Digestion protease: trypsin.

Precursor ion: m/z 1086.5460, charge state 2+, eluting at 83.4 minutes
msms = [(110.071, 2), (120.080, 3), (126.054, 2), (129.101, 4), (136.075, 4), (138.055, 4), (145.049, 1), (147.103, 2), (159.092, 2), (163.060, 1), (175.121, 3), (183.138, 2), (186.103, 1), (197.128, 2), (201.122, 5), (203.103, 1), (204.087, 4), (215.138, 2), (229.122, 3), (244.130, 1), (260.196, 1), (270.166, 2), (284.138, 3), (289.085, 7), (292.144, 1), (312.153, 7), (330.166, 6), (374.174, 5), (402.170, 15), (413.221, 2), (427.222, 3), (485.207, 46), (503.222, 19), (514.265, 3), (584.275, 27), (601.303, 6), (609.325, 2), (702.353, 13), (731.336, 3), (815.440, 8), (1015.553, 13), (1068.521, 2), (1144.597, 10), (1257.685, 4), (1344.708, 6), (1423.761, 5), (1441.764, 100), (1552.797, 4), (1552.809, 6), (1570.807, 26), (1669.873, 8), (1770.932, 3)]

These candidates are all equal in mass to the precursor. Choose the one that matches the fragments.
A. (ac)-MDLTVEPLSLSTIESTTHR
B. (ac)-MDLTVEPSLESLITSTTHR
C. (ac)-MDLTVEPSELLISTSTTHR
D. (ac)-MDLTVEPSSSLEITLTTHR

The answer is (ac)-MDLTVEPSLESLITSTTHR, option B.

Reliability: 99%
Fragment annotation: 110.07: imm H; 175.12: y1; 197.13: int LT-H2O; 201.12: int TV; 203.10: int TT; 215.14: int LT; 289.09: b2; 312.15: int DLT-H2O; 330.17: int DLT; 374.17: a3; 402.17: b3; 413.22: y3; 427.22: int TVEP; 485.21: b4-H2O; 503.22: b4; 514.27: y4; 584.28: b5-H2O; 601.30: y5; 702.35: y6; 731.34: b6; 815.44: y7; 1015.55: y9; 1144.60: y10; 1257.69: y11; 1344.71: y12; 1423.76: y13-H2O; 1441.76: y13; 1552.80: y14-H2O; 1570.81: y14; 1669.87: y15; 1770.93: y16